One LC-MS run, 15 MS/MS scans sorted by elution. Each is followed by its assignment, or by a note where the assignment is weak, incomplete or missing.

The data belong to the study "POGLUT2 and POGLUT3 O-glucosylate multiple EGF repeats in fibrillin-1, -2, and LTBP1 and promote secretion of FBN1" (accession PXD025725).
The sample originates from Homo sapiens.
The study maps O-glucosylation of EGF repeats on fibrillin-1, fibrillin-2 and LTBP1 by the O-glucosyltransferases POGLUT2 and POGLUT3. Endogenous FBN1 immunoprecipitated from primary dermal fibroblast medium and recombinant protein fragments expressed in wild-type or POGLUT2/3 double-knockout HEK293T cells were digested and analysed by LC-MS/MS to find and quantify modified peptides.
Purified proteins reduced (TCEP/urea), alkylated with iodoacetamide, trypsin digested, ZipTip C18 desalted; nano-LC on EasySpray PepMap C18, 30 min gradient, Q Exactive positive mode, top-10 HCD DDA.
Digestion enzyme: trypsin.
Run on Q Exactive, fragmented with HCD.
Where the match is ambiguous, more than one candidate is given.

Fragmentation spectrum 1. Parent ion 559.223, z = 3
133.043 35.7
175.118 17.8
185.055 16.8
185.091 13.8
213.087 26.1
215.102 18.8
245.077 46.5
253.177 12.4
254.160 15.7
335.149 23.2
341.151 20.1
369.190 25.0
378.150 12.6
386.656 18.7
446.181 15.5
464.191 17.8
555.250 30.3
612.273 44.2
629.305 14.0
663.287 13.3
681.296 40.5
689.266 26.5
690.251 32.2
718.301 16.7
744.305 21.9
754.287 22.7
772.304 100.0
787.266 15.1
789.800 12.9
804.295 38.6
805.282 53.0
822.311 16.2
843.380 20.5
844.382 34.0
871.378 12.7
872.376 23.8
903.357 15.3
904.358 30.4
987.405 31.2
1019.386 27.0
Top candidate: RPDGEGC(cam)VDEN(-nh3)EC(cam)R 70%
Annotated peaks: 133.04 (imm(C(cam))), 175.12 (y1+), 185.09 (internal-PD-CO), 213.09 (internal-PD), 215.10 (internal-VD), 245.08 (internal-DE), 254.16 (b2+), 335.15 (y2+), 369.19 (b3+), 386.66 (b7++), 446.18 (y3-H2O+), 464.19 (y3+), 555.25 (b5+), 612.27 (b6+), 690.25 (y5+), 744.31 (a7+), 754.29 (b7-H2O+), 772.30 (b7+), 787.27 (y6-H2O+), 805.28 (y6+), 843.38 (a8+), 871.38 (b8+), 904.36 (y7+)

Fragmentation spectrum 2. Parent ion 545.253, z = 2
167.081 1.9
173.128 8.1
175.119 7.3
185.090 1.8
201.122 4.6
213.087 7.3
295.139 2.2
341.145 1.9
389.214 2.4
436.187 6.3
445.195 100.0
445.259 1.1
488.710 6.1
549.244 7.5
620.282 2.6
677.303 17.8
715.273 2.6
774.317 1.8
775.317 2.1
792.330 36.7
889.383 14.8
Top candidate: LSPN(deam)GAC(cam)VDR 99%
Modifications: deamidation on N4 and carbamidomethylation on C7 | Chemical formula: C43H72N14O17S | Residues the ladder does not order: V8-D9
Annotated peaks: 167.08 (internal-SP-H2O), 173.13 (a2+), 175.12 (y1+), 185.09 (internal-SP), 201.12 (b2+), 213.09 (internal-PN(deam)), 341.15 (internal-PN(deam)GA), 389.21 (y3+), 436.19 (y8-H2O++), 445.20 (y8++), 488.71 (y9++), 549.24 (y4+), 620.28 (y5+), 677.30 (y6+), 774.32 (y7-H2O+), 792.33 (y7+), 889.38 (y8+)

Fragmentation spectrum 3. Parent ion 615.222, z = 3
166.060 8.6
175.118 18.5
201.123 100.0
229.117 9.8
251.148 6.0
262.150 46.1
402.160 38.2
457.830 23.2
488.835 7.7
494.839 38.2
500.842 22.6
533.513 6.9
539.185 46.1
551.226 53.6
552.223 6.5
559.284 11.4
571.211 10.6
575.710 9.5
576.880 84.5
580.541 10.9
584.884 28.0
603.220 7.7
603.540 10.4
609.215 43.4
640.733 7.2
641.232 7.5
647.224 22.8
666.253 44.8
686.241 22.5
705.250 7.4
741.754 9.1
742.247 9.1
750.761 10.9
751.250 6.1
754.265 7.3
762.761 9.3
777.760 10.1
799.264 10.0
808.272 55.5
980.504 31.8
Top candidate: DLDEC(cam)AEGLHDC(cam)ESR plus a calcium ion in place of two protons (+37.947 Da), site not determined 90%
Annotated peaks: 175.12 (y1+), 201.12 (a2+), 229.12 (b2+), 251.15 (internal-LH), 262.15 (y2+), 402.16 (y6++), 500.84 (y12+++), 539.19 (y13+++), 551.23 (y4+), 576.88 (y14+++), 609.22 (precursor-H2O+++), 647.22 (b11++), 666.25 (y5+), 686.24 (y11++), 741.75 (y12-H2O++), 742.25 (y12-NH3++), 750.76 (y12++), 799.26 (y13-H2O++), 808.27 (y13++)

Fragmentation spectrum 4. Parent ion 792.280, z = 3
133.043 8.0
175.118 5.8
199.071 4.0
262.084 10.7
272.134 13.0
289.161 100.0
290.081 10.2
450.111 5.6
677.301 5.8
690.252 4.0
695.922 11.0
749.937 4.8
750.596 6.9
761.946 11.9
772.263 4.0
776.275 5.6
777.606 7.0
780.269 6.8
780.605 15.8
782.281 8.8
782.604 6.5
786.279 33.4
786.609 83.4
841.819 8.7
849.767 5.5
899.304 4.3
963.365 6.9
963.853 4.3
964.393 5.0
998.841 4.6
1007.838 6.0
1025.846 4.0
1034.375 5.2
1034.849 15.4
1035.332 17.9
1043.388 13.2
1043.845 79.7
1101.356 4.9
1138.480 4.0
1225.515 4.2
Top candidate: C(cam)EC(cam)NEGFQSSSSGTEC(cam)LDNR, carrying a calcium ion in place of two protons (+37.947 Da) at an undetermined site 40%
Annotated peaks: 133.04 (a1+), 175.12 (y1+), 262.08 (a2+), 272.13 (y2-NH3+), 289.16 (y2+), 290.08 (b2+), 450.11 (b3+), 677.30 (y5+), 695.92 (y18+++), 786.28 (precursor-H2O+++), 786.61 (precursor-NH3+++), 963.37 (y17++), 1034.38 (y18-H2O++), 1043.39 (y18++), 1138.48 (y10+), 1225.52 (y11+)

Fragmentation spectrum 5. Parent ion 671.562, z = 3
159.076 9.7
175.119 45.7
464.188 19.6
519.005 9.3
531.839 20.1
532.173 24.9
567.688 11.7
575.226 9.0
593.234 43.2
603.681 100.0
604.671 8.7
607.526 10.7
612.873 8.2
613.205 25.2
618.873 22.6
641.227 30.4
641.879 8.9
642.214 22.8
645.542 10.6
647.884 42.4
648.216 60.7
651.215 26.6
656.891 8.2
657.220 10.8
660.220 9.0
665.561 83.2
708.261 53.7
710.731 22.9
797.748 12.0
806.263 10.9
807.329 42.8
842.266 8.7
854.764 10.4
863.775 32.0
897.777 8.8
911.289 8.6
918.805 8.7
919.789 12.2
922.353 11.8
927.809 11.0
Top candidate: ASQDQTMC(cam)MDVDEC(cam)ER, carrying a calcium ion in place of two protons (+37.947 Da) at an undetermined site 90%
Annotated peaks: 159.08 (b2+), 175.12 (y1+), 464.19 (y3+), 575.23 (y4-H2O+), 593.23 (y4+), 618.87 (y14+++), 647.88 (y15+++), 648.22 (y15+++ iso1), 665.56 (precursor-H2O+++), 708.26 (y5+), 797.75 (y12-NH3++), 806.26 (y12++), 807.33 (y6+), 854.76 (y13-H2O++), 863.78 (y13++), 918.81 (y14-H2O++), 927.81 (y14++)

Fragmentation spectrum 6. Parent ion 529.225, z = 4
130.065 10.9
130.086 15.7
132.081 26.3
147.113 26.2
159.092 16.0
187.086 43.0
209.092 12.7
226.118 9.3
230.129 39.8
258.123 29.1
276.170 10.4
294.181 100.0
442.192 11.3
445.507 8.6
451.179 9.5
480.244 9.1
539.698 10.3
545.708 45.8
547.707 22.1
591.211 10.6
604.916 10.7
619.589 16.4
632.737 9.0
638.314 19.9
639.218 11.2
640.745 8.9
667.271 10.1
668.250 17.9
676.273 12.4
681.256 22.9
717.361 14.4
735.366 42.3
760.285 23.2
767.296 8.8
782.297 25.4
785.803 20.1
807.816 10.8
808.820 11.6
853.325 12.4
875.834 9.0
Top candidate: AWNKPC(cam)EPC(cam)PTPGTADFK plus a calcium ion in place of two protons (+37.947 Da), site not determined 90%
Annotated peaks: 130.09 (y1-NH3+), 147.11 (y1+), 159.09 (imm(W)), 230.13 (a2+), 258.12 (b2+), 276.17 (y2-H2O+), 294.18 (y2+), 442.19 (internal-PGTAD), 480.24 (y4+), 591.21 (b9++), 619.59 (y16+++), 638.31 (y6+), 681.26 (b11-H2O++), 717.36 (y7-H2O+), 735.37 (y7+), 767.30 (b13++), 807.82 (y14++), 808.82 (b14-H2O++)

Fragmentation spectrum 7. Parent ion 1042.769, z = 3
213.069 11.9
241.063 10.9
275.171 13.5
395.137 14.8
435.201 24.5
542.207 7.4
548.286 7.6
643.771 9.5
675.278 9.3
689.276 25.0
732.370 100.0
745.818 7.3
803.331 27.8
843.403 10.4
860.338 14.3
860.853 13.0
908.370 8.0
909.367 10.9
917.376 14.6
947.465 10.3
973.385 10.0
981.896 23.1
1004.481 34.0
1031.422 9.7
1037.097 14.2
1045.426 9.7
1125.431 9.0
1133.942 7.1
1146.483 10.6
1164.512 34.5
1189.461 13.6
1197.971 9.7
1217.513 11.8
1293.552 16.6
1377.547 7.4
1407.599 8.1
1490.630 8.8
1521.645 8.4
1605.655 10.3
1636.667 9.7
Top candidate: C(pyrocam)PPGFTQHHTAC(cam)IDNNEC(cam)GSQPSLC(cam)GAK 75%
Annotated peaks: 213.07 (a2+), 241.06 (b2+), 275.17 (y3+), 395.14 (b4+), 435.20 (y4+), 542.21 (b5+), 548.29 (y5+), 689.28 (b12++), 732.37 (y7+), 745.82 (b13++), 803.33 (b14++), 843.40 (y8-NH3+), 908.37 (b8+), 917.38 (b16++), 947.47 (y9+), 973.39 (b17-NH3++), 981.90 (b17++), 1004.48 (y10+), 1037.10 (precursor-NH3+++), 1045.43 (b9+), 1125.43 (b20-NH3++), 1133.94 (b20++), 1146.48 (b10+), 1164.51 (y11+), 1189.46 (b21-NH3++), 1197.97 (b21++), 1217.51 (b11+), 1293.55 (y12+), 1377.55 (b12+), 1407.60 (y13+), 1490.63 (b13+), 1521.65 (y14+), 1605.66 (b14+), 1636.67 (y15+)

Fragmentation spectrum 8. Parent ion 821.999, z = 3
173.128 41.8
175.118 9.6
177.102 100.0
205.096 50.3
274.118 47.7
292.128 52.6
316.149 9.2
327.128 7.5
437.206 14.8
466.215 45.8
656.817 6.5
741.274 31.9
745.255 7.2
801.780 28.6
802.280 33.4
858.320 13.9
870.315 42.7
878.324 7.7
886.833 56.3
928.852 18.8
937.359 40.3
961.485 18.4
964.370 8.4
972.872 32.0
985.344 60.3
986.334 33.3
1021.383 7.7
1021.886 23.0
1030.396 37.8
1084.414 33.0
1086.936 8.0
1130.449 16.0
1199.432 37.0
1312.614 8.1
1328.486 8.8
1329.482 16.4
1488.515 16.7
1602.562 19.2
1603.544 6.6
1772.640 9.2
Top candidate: GFSLDATGLNC(cam)EDVDEC(cam)DGN(-nh3)HR 70%
Annotated peaks: 175.12 (y1+), 177.10 (a2+), 205.10 (b2+), 274.12 (b3-H2O+), 292.13 (b3+), 316.15 (internal-SLD), 466.22 (y4+), 741.27 (y6+), 801.78 (y13++), 802.28 (y13++ iso1), 858.32 (y14++), 870.32 (y7+), 878.32 (y15-NH3++), 886.83 (y15++), 928.85 (y16-NH3++), 937.36 (y16++), 964.37 (y17-NH3++), 972.87 (y17++), 985.34 (y8+), 1021.38 (y18-H2O++), 1021.89 (y18-NH3++), 1030.40 (y18++), 1084.41 (y9+), 1086.94 (y19++), 1130.45 (y20++), 1199.43 (y10+), 1328.49 (y11+), 1488.52 (y12+), 1602.56 (y13+), 1772.64 (y15+)

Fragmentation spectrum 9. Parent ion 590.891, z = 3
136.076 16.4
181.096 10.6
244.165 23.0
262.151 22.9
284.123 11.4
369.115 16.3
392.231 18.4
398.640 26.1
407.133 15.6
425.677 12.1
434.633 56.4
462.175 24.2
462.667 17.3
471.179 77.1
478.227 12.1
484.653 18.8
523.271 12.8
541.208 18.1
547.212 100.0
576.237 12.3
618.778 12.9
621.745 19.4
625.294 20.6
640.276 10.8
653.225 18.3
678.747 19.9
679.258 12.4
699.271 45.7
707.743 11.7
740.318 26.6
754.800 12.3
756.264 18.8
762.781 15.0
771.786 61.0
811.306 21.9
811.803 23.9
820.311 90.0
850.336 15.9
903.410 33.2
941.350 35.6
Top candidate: MPGEGWGDPC(cam)ELC(cam)PK with a calcium ion in place of two protons (+37.947 Da); the site is not settled 40%
Annotated peaks: 244.17 (y2+), 284.12 (internal-PGE), 547.21 (y14+++), 678.75 (y11++), 762.78 (y13-H2O++), 771.79 (y13++), 811.31 (y14-H2O++), 811.80 (y14-NH3++), 820.31 (y14++), 903.41 (y7+)

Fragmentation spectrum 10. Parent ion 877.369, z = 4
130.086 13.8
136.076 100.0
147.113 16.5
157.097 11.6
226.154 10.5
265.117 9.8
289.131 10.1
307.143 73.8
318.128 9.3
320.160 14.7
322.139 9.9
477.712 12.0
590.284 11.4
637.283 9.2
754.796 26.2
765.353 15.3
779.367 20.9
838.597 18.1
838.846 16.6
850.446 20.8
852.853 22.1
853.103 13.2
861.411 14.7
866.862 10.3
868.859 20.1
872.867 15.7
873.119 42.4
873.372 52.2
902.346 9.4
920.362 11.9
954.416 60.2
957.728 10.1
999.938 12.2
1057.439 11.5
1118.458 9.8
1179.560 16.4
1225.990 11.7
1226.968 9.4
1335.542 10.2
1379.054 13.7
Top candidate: VGYTTDISGTSC(cam)IDLDEC(cam)SQSPKPC(cam)NYIC(cam)K and a calcium ion in place of two protons (+37.947 Da), position not fixed by the fragments 40%
Annotated peaks: 130.09 (y1-NH3+), 136.08 (imm(Y)), 147.11 (y1+), 157.10 (b2+), 226.15 (internal-PK), 265.12 (internal-YT), 289.13 (y2-H2O+), 307.14 (y2+), 318.13 (internal-TTD), 320.16 (b3+), 322.14 (internal-GYT), 477.71 (y7++), 590.28 (y9++), 637.28 (b6+), 872.87 (precursor-H2O++++), 873.12 (precursor-NH3++++), 873.37 (precursor-NH3++++ iso1), 954.42 (y7+), 999.94 (y16++), 1179.56 (y9+), 1335.54 (y22++), 1379.05 (y23++)

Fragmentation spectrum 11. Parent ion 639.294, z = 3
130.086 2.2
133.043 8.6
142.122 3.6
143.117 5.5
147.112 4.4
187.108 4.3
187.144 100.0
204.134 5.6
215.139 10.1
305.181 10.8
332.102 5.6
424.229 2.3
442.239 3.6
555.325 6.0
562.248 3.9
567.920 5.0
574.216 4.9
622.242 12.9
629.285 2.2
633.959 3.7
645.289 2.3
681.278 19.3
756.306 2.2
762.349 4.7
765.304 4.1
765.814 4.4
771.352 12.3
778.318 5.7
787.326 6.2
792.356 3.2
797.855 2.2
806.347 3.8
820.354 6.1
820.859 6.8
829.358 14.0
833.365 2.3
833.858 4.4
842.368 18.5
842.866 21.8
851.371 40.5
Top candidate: TIC(cam)GNIPGFTFDIHTGK plus a calcium ion in place of two protons (+37.947 Da), site not determined 90%
Annotated peaks: 130.09 (y1-NH3+), 133.04 (imm(C(cam))), 147.11 (y1+), 187.11 (y2-NH3+), 187.14 (a2+), 204.13 (y2+), 215.14 (b2+), 305.18 (y3+), 332.10 (internal-C(cam)GN), 424.23 (y4-H2O+), 442.24 (y4+), 555.33 (y5+), 629.29 (y11++), 762.35 (y14-H2O++), 771.35 (y14++), 806.35 (b14++), 842.37 (y15-H2O++), 842.87 (y15-NH3++), 851.37 (y15++)

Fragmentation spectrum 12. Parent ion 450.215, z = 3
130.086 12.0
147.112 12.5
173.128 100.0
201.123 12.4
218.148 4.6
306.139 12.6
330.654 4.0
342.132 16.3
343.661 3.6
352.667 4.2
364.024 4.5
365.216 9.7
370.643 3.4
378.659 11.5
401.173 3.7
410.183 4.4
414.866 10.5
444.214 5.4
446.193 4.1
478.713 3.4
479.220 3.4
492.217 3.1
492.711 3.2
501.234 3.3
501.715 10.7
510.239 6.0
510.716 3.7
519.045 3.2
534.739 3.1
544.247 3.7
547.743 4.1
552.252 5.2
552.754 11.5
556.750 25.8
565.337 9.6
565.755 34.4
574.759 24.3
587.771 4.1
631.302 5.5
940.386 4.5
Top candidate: SLESLDTSLFAK with a calcium ion in place of two protons (+37.947 Da) (unlocalised) 90%
Annotated peaks: 130.09 (y1-NH3+), 147.11 (y1+), 173.13 (a2+), 201.12 (b2+), 218.15 (y2+), 365.22 (y3+), 401.17 (y7-H2O++), 410.18 (y7++), 444.21 (precursor-H2O+++), 501.23 (y9-H2O++), 510.24 (y9++), 565.34 (y5+), 565.76 (y10-H2O++), 574.76 (y10++), 631.30 (y11++)

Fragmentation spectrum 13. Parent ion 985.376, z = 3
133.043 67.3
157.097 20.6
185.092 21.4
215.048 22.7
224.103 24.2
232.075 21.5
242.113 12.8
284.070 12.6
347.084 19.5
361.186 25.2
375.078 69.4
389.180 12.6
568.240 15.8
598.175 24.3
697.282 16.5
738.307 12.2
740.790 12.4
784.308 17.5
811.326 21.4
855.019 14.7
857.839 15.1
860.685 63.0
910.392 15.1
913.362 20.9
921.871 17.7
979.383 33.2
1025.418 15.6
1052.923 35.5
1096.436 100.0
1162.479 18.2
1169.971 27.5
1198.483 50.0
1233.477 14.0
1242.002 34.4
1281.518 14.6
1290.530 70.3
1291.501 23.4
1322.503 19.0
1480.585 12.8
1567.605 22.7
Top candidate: C(pyrocam)AC(cam)PSGFSFDQFSSAC(cam)HDVNEC(cam)SSSK 75%
Annotated peaks: 133.04 (imm(C(cam))), 157.10 (internal-PS-CO), 185.09 (internal-PS), 215.05 (b2+), 224.10 (internal-PSG-H2O), 232.08 (internal-AC(cam)), 242.11 (internal-PSG), 347.08 (a3+), 375.08 (b3+), 389.18 (internal-PSGF), 568.24 (y5+), 598.18 (b6-H2O+), 697.28 (y6+), 740.79 (y13++), 784.31 (y14++), 811.33 (y7+), 857.84 (y15++), 860.69 (y23+++), 910.39 (y8+), 913.36 (y16-NH3++), 921.87 (y16++), 979.38 (y17++), 1025.42 (y9+), 1052.92 (y18++), 1096.44 (y19++), 1162.48 (y10+), 1169.97 (y20++), 1198.48 (y21++), 1233.48 (y22-NH3++), 1242.00 (y22++), 1281.52 (y23-H2O++), 1290.53 (y23++), 1322.50 (y11+), 1480.59 (y13+), 1567.61 (y14+)

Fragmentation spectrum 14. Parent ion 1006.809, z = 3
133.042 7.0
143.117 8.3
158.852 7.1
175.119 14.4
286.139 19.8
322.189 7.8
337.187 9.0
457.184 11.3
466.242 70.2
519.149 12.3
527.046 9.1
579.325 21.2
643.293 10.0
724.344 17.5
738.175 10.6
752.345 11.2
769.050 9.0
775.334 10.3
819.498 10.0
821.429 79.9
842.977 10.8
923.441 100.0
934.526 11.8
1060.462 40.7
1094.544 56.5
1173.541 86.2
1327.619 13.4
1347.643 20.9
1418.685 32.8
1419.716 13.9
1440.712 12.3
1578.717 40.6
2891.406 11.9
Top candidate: AVDIDEC(cam)KEIPGIC(cam)AN(-nh3)GVC(cam)INQIGSFR 70%
Annotated peaks: 133.04 (imm(C(cam))), 143.12 (a2+), 175.12 (y1+), 286.14 (b3+), 322.19 (y2+), 466.24 (y4+), 579.33 (y5+), 643.29 (b6+), 821.43 (y7+), 923.44 (y17++), 1060.46 (b9+), 1094.54 (y9+), 1173.54 (b10+), 1327.62 (b12+), 1347.64 (y12+), 1418.69 (y13+), 1440.71 (b13+), 1578.72 (y14+)

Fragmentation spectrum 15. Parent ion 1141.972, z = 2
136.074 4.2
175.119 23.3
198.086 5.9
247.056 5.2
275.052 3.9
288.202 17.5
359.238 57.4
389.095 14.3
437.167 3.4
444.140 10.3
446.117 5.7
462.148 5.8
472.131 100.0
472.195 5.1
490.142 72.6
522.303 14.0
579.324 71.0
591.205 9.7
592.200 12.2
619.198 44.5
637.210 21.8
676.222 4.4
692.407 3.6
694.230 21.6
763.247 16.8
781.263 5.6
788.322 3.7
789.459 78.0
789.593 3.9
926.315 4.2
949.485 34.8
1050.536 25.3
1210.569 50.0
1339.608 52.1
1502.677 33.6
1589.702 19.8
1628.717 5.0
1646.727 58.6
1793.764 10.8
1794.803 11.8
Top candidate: C(pyrocam)MNTFGSYEC(cam)TC(cam)PIGYALR 75%
Annotated peaks: 136.07 (imm(Y)), 175.12 (y1+), 247.06 (a2+), 275.05 (b2+), 288.20 (y2+), 359.24 (y3+), 389.10 (b3+), 437.17 (internal-GSYE), 462.15 (a4+), 472.13 (b4-H2O+), 490.14 (b4+), 522.30 (y4+), 579.32 (y5+), 619.20 (b5-H2O+), 637.21 (b5+), 676.22 (b6-H2O+), 692.41 (y6+), 694.23 (b6+), 763.25 (b7-H2O+), 781.26 (b7+), 789.46 (y7+), 926.32 (b8-H2O+), 949.49 (y8+), 1050.54 (y9+), 1210.57 (y10+), 1339.61 (y11+), 1502.68 (y12+), 1589.70 (y13+), 1628.72 (y14-H2O+), 1646.73 (y14+)